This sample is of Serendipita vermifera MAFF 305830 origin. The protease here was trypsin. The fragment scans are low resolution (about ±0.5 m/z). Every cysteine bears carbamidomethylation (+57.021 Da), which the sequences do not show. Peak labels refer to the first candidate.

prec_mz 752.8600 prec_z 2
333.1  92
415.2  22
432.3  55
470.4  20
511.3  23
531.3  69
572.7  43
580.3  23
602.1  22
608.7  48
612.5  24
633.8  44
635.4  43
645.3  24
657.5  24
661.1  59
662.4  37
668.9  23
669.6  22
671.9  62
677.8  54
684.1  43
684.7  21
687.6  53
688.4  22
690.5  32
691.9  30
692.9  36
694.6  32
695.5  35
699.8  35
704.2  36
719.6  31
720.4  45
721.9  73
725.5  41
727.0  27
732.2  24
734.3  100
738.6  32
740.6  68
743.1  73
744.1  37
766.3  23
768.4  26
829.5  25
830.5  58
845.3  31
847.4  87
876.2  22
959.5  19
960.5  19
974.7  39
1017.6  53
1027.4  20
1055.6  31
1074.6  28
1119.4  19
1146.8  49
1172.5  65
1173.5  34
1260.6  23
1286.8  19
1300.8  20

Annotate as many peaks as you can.
y3+ 333.1, y4+ 432.3, y5+ 531.3, y6+ 662.4, y7+ 719.6, y8+ 847.4, y10+ 1017.6, y11+ 1146.8, b11+ 1172.5, y6-NH3+ 645.3, y8-H2O+ 829.5, b7-H2O+ 768.4, y4-NH3+ or y8-H2O++ 415.2, b11+ isotope 1173.5

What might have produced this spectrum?
GWDEGIQGMVVGEK
Estimated probability: 0.99

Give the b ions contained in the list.
b11.

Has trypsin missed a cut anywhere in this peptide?
No missed sites.